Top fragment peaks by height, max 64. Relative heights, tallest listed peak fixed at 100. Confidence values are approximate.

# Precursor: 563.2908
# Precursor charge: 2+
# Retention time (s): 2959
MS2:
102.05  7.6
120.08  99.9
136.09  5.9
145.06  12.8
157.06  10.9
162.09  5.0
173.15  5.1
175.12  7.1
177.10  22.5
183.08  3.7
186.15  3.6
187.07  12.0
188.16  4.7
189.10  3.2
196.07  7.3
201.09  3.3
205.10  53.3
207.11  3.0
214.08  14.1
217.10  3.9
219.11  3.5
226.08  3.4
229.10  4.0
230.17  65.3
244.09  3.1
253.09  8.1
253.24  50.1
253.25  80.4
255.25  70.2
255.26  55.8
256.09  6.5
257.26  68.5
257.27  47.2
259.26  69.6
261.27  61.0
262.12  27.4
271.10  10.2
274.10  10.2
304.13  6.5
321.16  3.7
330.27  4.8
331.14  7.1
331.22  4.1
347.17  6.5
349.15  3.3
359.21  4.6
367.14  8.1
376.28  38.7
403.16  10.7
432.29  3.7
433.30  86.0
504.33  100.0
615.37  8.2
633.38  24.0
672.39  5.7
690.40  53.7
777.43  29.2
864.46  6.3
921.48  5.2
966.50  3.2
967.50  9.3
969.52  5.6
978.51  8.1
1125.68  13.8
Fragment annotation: 504.33 y3 | 120.08 imm. F | 433.30 y2 | 230.17 tag ion | 690.40 y5 | 205.10 b2 | 376.28 y1 | 777.43 y6 | 262.12 b3 | 633.38 y4 | 177.10 a2 | 145.06 internal-GS | 187.07 internal-GE | 274.10 internal-SGE | 615.37 y4-18 | 978.51 y9 | 102.05 imm. E | 331.14 b4-18 | 256.09 internal-SGE-18 | 864.46 y7 | 672.39 y5-18 | 921.48 y8 | 321.16 a4 | 183.08 internal-EA-18 | 349.15 b4 | 201.09 internal-EA
Rank 1: FGGSSGEAGK(tmt)
Certainty: 99%
Calculated mass: 1124.5665 Da
Taxon: Mytilus galloprovincialis

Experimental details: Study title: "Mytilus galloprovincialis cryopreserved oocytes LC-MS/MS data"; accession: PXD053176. Sample origin: Mytilus galloprovincialis. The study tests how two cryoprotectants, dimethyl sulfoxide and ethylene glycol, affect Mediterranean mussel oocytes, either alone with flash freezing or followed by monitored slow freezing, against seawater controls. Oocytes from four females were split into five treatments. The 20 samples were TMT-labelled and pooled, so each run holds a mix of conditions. The peptides result from digestion with trypsin. Spectrometer: LTQ Orbitrap Elite.